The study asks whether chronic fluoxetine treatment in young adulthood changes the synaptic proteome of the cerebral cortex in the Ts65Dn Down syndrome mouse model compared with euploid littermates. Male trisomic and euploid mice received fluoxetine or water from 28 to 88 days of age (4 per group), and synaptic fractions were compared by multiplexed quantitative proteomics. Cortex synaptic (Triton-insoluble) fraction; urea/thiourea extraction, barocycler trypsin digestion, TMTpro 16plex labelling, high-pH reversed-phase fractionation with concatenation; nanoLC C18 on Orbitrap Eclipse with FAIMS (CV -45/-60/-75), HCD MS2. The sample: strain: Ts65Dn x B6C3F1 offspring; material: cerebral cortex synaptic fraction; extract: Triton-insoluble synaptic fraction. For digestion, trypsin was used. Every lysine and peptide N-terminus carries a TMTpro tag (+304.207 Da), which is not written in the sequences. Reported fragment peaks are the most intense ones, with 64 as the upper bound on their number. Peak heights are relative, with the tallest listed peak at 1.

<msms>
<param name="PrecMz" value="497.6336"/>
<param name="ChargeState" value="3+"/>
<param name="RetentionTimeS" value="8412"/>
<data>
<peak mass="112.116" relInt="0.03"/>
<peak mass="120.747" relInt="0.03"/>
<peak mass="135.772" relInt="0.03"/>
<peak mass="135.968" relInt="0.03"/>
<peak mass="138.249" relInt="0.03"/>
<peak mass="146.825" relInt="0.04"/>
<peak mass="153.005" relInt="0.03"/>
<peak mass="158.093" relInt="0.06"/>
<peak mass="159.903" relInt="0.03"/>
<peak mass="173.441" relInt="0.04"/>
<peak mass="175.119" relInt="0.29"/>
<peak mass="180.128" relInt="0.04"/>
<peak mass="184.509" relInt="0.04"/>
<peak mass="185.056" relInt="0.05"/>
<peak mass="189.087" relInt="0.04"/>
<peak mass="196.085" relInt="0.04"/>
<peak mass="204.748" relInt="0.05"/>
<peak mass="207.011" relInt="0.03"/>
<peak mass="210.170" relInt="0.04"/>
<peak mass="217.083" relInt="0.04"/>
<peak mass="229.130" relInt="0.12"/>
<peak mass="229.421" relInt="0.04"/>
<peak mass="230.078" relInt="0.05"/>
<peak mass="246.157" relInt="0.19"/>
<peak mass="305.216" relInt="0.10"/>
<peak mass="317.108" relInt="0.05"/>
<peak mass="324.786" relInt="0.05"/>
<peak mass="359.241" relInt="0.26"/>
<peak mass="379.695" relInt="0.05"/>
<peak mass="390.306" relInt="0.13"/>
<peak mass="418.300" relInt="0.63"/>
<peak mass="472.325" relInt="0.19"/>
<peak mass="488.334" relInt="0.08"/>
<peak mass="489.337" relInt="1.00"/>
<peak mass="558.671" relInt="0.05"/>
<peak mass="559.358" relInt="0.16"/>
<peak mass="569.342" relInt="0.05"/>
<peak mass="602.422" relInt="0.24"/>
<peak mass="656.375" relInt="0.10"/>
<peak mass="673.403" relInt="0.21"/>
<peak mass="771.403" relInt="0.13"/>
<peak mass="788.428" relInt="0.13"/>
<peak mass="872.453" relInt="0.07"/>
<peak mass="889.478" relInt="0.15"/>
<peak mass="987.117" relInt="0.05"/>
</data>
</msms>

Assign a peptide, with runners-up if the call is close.
IALTDNSLIAR
Reliability: high

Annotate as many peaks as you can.
y1+ = 175.119, y2+ = 246.157, y3+ = 359.241, y4+ = 472.325, y5+ = 559.358, y6+ = 673.403, y7+ = 788.428, y8+ = 889.478, b1+ = 418.300, b2+ = 489.337, b3+ = 602.422, y1-NH3+ = 158.093, y2-NH3+ = 229.130, y6-NH3+ = 656.375, y7-NH3+ = 771.403, y8-NH3+ = 872.453, a1+ = 390.306, TD-CO internal = 189.087, TD internal = 217.083, DN internal = 230.078, DNS internal = 317.108, tag ion = 305.216

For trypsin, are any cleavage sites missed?
Zero missed sites.

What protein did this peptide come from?
Large ribosomal subunit protein uL30 (Rpl7, P14148), residues 189 to 199.

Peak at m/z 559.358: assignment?
The peak at m/z 559.358 is the ion y5+, which here means the last 5 residues (SLIAR), charge 1+.

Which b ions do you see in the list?
b1, b2 and b3.